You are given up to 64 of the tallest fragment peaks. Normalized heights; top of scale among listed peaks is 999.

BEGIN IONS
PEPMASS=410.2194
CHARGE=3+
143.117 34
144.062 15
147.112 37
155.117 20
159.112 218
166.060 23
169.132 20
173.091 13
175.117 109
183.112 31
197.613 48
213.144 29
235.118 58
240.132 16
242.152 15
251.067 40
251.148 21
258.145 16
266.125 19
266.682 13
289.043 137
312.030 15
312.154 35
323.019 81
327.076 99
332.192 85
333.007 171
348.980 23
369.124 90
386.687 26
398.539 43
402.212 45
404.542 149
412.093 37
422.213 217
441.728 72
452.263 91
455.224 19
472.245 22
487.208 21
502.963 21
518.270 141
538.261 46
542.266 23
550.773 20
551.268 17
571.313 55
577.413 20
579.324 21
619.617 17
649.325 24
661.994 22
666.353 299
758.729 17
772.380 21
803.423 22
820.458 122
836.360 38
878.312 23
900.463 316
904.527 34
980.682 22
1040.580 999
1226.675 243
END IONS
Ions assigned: 147.11 [y1], 579.32 [y4], 666.35 [y5], 803.42 [y6], 402.21 [y6^2], 900.46 [y7], 550.77 [y9^2], 258.15 [y2-18], 649.33 [y5-17], 441.73 [y7-18^2], 542.27 [y9-17^2], 183.11 [b2-17], 312.15 [b3-17], 404.54 [prec-17^3]
Possible sequences:
1. KAEPHSFREK | 99%
Modified residues: none | Precursor mass error: +0.3 ppm | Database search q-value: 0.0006 | From protein: Tensin-2 (TNS2, Q63HR2) | Protein's organism: Homo sapiens | Stretches of unproven order: A2-E3, F7-E9

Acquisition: The sample comes from Homo sapiens. The sample: material: kidney glomeruli (laser-microdissected, FFPE biopsy); clinical group: membranous nephropathy. Enzymatic digestion was performed using trypsin. MS used: Q Exactive.